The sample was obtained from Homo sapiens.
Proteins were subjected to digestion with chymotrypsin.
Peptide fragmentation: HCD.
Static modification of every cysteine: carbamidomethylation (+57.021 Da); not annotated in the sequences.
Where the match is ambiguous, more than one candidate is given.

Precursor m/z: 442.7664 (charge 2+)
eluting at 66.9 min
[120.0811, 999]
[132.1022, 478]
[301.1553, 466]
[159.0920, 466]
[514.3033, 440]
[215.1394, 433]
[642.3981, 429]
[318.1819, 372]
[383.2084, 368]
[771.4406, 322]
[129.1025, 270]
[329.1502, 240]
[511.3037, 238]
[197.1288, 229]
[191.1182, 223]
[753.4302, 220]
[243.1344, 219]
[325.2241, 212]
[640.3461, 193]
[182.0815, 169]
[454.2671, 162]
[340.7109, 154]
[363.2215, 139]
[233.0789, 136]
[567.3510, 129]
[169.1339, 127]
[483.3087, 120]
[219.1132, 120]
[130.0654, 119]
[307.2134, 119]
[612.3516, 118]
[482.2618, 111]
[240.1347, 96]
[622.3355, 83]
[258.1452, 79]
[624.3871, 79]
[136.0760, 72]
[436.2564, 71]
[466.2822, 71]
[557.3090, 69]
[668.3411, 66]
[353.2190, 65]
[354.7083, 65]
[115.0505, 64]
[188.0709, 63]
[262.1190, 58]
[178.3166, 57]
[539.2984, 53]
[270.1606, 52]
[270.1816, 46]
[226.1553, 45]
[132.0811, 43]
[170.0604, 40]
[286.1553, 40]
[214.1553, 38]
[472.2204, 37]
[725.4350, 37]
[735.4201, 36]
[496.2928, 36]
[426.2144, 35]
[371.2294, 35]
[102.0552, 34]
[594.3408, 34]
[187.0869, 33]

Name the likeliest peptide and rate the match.
IEKPVWL, probability 99%

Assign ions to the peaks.
  132.1022 y1
  159.0920 W immonium
  514.3033 y4
  215.1394 a2
  642.3981 y5
  318.1819 y2
  383.2084 internal PVW
  771.4406 y6
  511.3037 internal KPVW
  753.4302 b6
  243.1344 b2
  325.2241 internal KPV
  454.2671 internal EKPV
  567.3510 b5
  353.2190 b3-H2O
  725.4350 a6
  735.4201 b6-H2O
  496.2928 y4-H2O
  371.2294 b3
  102.0552 E immonium

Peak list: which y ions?
y1, y2, y4, y5 and y6.

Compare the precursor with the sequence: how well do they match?
The expected m/z is 442.7656, making the error +1.7 ppm.

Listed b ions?
b2, b3, b5 and b6.